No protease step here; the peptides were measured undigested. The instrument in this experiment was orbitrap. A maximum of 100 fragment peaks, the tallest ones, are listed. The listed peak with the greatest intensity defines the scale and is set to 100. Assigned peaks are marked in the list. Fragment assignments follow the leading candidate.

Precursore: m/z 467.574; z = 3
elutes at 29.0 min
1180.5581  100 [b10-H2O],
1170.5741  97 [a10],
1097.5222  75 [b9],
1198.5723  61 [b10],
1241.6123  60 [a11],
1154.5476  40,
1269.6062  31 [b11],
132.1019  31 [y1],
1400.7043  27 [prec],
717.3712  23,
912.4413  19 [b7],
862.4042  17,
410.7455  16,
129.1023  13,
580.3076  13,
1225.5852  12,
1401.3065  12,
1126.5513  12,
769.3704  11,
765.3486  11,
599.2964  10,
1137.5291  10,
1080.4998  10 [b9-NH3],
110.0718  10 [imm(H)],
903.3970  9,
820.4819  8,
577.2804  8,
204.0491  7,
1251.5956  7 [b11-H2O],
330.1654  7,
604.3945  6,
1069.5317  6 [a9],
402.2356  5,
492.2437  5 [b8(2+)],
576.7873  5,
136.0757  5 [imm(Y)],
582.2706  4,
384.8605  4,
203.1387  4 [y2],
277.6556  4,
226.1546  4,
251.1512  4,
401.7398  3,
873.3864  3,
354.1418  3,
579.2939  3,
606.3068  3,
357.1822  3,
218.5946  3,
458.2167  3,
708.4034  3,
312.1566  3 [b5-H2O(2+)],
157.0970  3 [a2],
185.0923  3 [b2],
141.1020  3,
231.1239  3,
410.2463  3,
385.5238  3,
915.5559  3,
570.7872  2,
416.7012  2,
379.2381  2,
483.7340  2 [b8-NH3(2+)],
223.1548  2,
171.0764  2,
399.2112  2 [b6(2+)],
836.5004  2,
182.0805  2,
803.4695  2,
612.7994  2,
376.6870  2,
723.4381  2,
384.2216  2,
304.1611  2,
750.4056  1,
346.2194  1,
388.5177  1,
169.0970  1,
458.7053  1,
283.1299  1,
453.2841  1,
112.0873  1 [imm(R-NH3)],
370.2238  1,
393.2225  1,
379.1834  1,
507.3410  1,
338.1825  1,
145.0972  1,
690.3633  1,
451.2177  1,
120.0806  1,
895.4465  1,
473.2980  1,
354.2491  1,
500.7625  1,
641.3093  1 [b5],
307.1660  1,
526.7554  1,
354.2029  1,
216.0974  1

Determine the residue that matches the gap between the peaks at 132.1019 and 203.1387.
The residue mass of alanine (A) is 71.0371, which matches the gap of 71.0368.

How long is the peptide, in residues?
Residue count: 12.

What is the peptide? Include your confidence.
SPRYHRDANTAL
How sure: 0.99

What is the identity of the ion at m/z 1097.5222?
m/z 1097.5222 is labelled b9, which refers to the first 9 residues (SPRYHRDAN), charge 1+.

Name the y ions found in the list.
y1 and y2.

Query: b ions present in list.
b2, b5, b6, b7, b8, b9, b10 and b11.